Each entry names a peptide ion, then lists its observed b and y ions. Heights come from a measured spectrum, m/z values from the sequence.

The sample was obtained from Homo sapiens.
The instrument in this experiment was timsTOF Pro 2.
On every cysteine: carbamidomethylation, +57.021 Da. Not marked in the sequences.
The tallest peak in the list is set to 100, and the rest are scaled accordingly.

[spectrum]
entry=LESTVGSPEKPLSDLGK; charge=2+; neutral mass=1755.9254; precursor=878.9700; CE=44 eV
n	mz	Abund	Ion
1	587.304	75	b6
2	729.414	67	y7
3	857.509	53	y8
4	1083.604	100	y10
5	1227.658	53	y12

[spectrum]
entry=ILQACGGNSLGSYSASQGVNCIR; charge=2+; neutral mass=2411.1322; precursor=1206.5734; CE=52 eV
n	mz	Abund	Ion
1	355.234	38	b3
2	426.271	72	b4
3	562.277	53	y4
4	700.345	47	b7
5	718.366	100	y6
6	846.425	39	y7
7	901.420	46	b9
8	933.457	48	y8
9	1004.494	55	y9
10	1014.504	31	b10
11	1091.526	37	y10
12	1254.590	21	y11
13	1398.643	15	y13
14	1479.690	29	b15

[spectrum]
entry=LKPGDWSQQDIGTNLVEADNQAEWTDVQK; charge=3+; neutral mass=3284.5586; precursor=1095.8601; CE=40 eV
n	mz	Abund	Ion
1	242.186	100	b2
2	275.171	41	y2
3	489.267	32	y4
4	511.287	23	b5
5	590.314	31	y5
6	609.791	51	y10++
7	697.367	39	b6
8	702.823	25	y12++
9	713.852	43	b13++
10	776.394	48	y6
11	827.415	48	b15++
12	876.949	41	b16++
13	905.436	24	y7
14	912.457	30	b8
15	941.471	53	b17++
16	976.473	26	y8
17	1034.503	58	b19++
18	1091.524	34	b20++
19	1104.532	15	y9
20	1155.543	15	b10
21	1191.072	31	b22++
22	1218.575	22	y10
23	1255.593	37	b23++
24	1268.627	21	b11
25	1404.639	19	y12
26	1570.234	29	b28++

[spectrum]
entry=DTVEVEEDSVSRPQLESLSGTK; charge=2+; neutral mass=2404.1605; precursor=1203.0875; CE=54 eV
n	mz	Abund	Ion
1	392.214	43	y4
2	445.193	100	b4
3	544.261	37	b5
4	592.330	86	y6
5	721.373	91	y7
6	917.373	38	b8
7	1004.405	38	b9
8	1059.568	64	y10

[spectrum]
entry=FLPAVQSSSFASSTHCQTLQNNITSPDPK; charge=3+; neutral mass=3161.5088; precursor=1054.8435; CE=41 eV
n	mz	Abund	Ion
1	244.166	55	y2
2	528.318	87	b5
3	644.325	100	y6
4	743.409	52	b7
5	970.960	19	y17++
6	985.495	61	y9
7	1025.489	40	b19++
8	1049.995	77	y19++
9	1113.553	45	y10
10	1254.077	62	y23++
11	1318.106	87	y24++

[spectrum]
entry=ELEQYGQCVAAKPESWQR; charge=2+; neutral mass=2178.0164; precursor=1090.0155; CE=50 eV
n	mz	Abund	Ion
1	303.178	100	y2
2	489.257	83	y3
3	576.289	70	y4
4	720.320	61	b6
5	802.384	65	y6
6	848.378	78	b7
7	930.479	37	y7
8	1001.516	10	y8
9	1072.553	49	y9
10	1459.711	37	y12
11	1474.699	7	b13

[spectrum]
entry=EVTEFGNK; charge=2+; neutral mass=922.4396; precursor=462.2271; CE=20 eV
n	mz	Abund	Ion
1	229.118	54	b2
2	318.177	56	y3
3	459.209	60	b4
4	465.246	63	y4
5	594.288	47	y5
6	695.336	100	y6
7	794.404	41	y7